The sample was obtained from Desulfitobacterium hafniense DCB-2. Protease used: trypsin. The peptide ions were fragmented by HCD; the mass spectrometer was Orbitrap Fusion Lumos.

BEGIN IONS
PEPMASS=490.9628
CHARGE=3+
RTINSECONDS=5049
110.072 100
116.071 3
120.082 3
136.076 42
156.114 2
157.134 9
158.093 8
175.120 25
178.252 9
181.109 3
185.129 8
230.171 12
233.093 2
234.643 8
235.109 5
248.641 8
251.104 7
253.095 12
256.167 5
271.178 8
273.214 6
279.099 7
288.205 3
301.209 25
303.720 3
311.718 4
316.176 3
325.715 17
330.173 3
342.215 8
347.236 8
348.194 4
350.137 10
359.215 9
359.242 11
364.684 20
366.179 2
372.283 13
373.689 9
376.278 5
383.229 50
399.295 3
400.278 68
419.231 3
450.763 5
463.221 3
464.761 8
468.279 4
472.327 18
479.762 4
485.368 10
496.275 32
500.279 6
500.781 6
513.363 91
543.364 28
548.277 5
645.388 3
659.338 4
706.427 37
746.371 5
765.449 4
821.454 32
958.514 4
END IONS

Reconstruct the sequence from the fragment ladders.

From precursor m/z 490.9628 and charge 3+, the neutral mass comes to 1469.867 Da.

Take water plus a proton (19.018) as the start and read the y series from the C-terminus:
y1 175.120: +156.102 = R
y2 288.205: +113.085 = L/I
y3 359.242: +71.037 = A
y4 472.327: +113.085 = L/I
y5 543.364: +71.037 = A
y6 706.427: +163.063 = Y
y7 821.454: +115.027 = D
y8 958.514: +137.060 = H
Interval from the last y ion to the full peptide (MH+): 512.36 = a gap, not read here

The b ions, taken from the N-terminus, build up from a proton (1.007):
b1 301.209: +300.202 = A with the terminal +229.16
b2 400.278: +99.069 = V
b3 513.363: +113.085 = L/I
b5 765.449: +252.086 = maybe D + H; order not shown

The peptide matched here is [+229.1629]-AVLHDYAIALR; its mass is calculated as 1469.856 Da. The masses do not tell L from I, so that choice is not read from the ladders.

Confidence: firm
Ion assignments:
imm(H): 110.07
imm(Y): 136.08
int. AI-CO: 157.13
y1-NH3: 158.09
y1: 175.12
int. AI: 185.13
cleaved tag: 230.17
int. YA: 235.11
int. DY-CO: 251.10
int. HD: 253.10
int. AIA: 256.17
y2-NH3: 271.18
a1: 273.21
int. DY: 279.10
y2: 288.21
b1: 301.21
b4 2+: 325.72
y3-NH3: 342.22
int. YAI: 348.19
int. DYA: 350.14
y3: 359.24
int. LHD: 366.18
a2: 372.28
b5 2+: 383.23
b2: 400.28
int. YAIA: 419.23
int. DYAI: 463.22
b6 2+: 464.76
y4: 472.33
y8 2+: 479.76
a3: 485.37
b7 2+: 500.28
b7 2+ M+1: 500.78
b3: 513.36
y5: 543.36
y6: 706.43
b5: 765.45
y7: 821.45
y8: 958.51